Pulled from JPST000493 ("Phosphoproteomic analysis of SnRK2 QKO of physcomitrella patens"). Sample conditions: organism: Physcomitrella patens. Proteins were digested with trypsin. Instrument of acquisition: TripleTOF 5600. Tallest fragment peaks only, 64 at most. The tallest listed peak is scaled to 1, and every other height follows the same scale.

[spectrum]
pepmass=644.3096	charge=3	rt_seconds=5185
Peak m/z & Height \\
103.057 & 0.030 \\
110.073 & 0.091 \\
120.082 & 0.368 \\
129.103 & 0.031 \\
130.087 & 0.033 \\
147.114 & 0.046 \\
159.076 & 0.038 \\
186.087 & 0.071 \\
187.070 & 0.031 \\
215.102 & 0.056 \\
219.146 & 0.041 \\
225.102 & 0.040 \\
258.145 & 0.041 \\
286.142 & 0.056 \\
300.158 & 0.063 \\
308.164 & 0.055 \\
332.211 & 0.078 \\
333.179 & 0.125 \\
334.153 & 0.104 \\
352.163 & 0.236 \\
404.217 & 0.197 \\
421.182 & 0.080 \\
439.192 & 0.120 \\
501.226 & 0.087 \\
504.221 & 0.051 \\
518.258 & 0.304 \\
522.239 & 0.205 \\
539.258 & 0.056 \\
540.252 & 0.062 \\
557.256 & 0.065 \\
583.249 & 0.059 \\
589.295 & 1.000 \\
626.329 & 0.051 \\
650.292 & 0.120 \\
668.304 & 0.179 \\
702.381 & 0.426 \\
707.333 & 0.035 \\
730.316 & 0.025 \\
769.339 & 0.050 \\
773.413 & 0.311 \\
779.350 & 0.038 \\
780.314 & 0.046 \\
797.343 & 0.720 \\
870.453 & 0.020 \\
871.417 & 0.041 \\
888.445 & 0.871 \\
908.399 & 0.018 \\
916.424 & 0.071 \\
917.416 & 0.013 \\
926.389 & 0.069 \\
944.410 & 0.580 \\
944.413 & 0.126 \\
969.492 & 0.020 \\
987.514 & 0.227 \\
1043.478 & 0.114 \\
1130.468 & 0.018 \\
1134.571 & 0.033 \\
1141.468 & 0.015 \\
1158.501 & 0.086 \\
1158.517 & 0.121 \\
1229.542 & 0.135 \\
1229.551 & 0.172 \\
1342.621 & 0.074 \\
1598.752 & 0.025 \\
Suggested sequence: DVHSTQEFVDALANAGEK - 99%
Modified residues: none | Theoretical neutral mass: 1929.9068 Da | Precursor error: +0.1 ppm | Intensity explained: 86% | Backbone bonds with an ion: 15 of 17 | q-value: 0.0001 | Order not shown by the fragments: D1-V2, G16-E17
What each peak is: imm. H 110.073, imm. F 120.082, y1-H2O+ 129.103, y1-NH3+ 130.087, y1+ 147.114, int. DA-CO 159.076, int. AN 186.087, int. DA 187.070, b2+ 215.102, y2-H2O+ 258.145, y6-H2O++ 286.142, int. DAL 300.158, y3+ 333.179, b3-H2O+ 334.153, b3+ 352.163, y4+ 404.217, b4-H2O+ 421.182, b4+ 439.192, y5-NH3+ 501.226, y5+ 518.258, b9++ 522.239, b5+ 540.252, y6+ 589.295, b6-H2O+ 650.292, b6+ 668.304, y7+ 702.381, b13++ 707.333, y8+ 773.413, b7-NH3+ 780.314, b7+ 797.343, y9-NH3+ 871.417, y9+ 888.445, b8-H2O+ 926.389, b8+ 944.410, y10-H2O+ 969.492, y10+ 987.514, b9+ 1043.478, y11+ 1134.571, b10-NH3+ 1141.468, b10+ 1158.501, b11+ 1229.542, b12+ 1342.621, b15+ 1598.752